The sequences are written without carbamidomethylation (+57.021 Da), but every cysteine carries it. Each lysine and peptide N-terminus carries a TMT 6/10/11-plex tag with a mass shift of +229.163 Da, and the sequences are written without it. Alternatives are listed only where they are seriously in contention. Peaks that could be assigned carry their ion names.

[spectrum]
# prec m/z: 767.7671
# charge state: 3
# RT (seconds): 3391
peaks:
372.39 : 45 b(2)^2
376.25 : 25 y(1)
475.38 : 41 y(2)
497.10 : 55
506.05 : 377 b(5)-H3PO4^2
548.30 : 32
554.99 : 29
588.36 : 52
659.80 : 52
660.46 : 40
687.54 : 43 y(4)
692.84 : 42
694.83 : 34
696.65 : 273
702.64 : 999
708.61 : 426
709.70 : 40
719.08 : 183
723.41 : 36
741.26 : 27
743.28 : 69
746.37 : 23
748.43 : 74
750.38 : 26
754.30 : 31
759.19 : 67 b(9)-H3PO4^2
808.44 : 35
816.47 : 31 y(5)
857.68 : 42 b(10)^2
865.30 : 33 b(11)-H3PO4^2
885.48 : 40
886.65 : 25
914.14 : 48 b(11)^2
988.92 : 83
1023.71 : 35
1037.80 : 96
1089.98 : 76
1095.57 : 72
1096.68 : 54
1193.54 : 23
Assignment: RKPST(ph)PLS(ph)EVIVK 90%; or RKPS(ph)TPLS(ph)EVIVK 10%
Localization is not certain.
PTMs: phosphorylation on T5 and phosphorylation on S8 | Molecular formula: C89[13C]12H178N21[15N]3O31P2 | Calculated mass: 2300.2879 Da | Protein match: DNA topoisomerase 2-binding protein 1 (TOPBP1, Q92547) | Species: Homo sapiens

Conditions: The sample analysed here came from Homo sapiens. The protease used was trypsin. The fragmentation method was CID, and the measurements were made on Orbitrap Fusion Lumos. MS2 resolution: low (0.5 m/z tolerance).